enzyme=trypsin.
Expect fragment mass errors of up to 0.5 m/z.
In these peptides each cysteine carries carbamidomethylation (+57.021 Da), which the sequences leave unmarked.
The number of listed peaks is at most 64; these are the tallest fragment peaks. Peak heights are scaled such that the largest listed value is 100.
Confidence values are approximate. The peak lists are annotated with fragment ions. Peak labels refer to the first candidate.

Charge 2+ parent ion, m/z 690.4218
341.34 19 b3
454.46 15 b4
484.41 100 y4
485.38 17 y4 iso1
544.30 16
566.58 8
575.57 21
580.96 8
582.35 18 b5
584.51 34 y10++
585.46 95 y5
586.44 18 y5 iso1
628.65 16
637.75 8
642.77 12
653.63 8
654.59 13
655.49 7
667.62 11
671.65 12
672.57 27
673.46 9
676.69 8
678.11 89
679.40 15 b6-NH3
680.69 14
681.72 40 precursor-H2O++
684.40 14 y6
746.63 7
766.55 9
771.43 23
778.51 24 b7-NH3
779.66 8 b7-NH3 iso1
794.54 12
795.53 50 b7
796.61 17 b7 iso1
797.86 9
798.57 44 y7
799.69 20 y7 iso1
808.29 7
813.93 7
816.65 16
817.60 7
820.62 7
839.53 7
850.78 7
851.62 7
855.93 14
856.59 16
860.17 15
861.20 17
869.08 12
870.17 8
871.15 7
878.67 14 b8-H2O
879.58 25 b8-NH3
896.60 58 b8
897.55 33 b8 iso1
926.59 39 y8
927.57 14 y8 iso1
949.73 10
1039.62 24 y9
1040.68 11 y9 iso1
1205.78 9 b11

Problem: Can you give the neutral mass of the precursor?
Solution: 1378.829 Da, i.e. (m/z − 1.00728) × 2.

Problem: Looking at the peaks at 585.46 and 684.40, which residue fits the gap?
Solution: Taking the difference yields 98.94, in agreement with valine (V), residue mass 99.07.

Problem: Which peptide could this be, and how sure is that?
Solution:
* VLQIQNVTPVLR - 0.99

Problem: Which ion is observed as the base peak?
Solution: The ion y4 accounts for m/z 484.41: the last 4 residues (PVLR), charge 1+.

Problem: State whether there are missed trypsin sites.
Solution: No missed sites.